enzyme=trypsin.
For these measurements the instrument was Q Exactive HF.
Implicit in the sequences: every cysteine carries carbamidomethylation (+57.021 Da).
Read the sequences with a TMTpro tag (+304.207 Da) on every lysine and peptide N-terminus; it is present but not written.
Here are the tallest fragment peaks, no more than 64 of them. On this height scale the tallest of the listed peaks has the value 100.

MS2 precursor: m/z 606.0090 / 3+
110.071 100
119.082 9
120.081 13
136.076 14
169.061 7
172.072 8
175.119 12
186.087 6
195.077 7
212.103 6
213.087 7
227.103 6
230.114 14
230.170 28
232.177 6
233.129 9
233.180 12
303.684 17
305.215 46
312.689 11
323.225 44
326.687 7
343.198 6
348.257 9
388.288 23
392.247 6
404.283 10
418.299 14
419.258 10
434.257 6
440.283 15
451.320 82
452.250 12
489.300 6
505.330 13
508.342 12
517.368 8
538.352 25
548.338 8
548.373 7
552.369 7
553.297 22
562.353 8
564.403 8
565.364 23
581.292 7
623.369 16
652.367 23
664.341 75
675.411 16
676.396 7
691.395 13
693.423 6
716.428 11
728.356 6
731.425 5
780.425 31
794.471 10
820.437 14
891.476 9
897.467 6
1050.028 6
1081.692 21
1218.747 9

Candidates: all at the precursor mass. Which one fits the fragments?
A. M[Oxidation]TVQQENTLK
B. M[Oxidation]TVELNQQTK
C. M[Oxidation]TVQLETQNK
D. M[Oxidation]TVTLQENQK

C

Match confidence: near certain, 99%
Peak annotations:
305.215: cleaved tag
451.320: y1+
452.250: b1+
489.300: b2-CH4SO+
548.338: y2-NH3+
553.297: b2+
565.364: y2+
652.367: b3+
675.411: y3-H2O+
676.396: y3-NH3+
693.423: y3+
716.428: b4-CH4SO+
780.425: b4+
794.471: y4+